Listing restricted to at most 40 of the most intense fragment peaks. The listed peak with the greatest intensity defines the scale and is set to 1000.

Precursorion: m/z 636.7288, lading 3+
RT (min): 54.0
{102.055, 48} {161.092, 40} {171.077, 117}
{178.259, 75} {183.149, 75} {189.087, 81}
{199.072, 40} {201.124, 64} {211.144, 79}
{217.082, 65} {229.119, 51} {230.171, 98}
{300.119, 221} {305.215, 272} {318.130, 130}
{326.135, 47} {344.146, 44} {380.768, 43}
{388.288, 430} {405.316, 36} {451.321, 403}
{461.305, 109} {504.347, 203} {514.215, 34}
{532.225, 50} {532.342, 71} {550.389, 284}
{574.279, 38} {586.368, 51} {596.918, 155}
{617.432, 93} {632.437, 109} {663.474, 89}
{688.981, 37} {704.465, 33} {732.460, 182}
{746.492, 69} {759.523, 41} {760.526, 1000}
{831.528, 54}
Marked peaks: [(102.055, "immonium E"), (161.092, "a2"), (171.077, "b2-H2O"), (183.149, "internal PL-CO"), (189.087, "b2"), (199.072, "internal SE-H2O"), (201.124, "internal EV-CO"), (211.144, "internal PL"), (217.082, "internal SE"), (229.119, "internal EV"), (300.119, "b3-H2O"), (305.215, "tag ion"), (318.130, "b3"), (326.135, "internal EVD-H2O"), (344.146, "internal EVD"), (380.768, "y4++"), (451.321, "y1"), (504.347, "internal AK[+304.2071]"), (514.215, "b5-H2O"), (532.225, "b5"), (550.389, "y2"), (596.918, "y5++"), (617.432, "internal LAK[+304.2071]"), (632.437, "y6++"), (663.474, "y3"), (688.981, "y7++"), (732.460, "internal DLAK[+304.2071]"), (746.492, "y8++"), (760.526, "y4")]
Leading candidate: TSEVDLAK[+304.2071]PLVK[+304.2071] [99%]
Modifications: a TMTpro tag on K8 and a TMTpro tag on K12; Formula: C74[13C]14H152N16[15N]4O25; Theoretical neutral mass: 1907.1589 Da; Matched intensity: 80%; Bonds covered: 10 of 11; Source protein: Programmed cell death 6-interacting protein (Pdcd6ip, Q9WU78); Residues: 12-23; Taxon: Mus musculus; Precursor neutral mass: 1907.165 Da

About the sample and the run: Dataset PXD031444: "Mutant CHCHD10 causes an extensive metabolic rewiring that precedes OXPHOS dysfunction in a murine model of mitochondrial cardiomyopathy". The sample was taken from Mus musculus. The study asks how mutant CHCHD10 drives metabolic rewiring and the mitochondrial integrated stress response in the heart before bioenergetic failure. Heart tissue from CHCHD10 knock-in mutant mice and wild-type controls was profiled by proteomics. Sample details: material: heart. The peptides come from proteins digested with trypsin. Instrument: Orbitrap Fusion Lumos; fragmentation: HCD.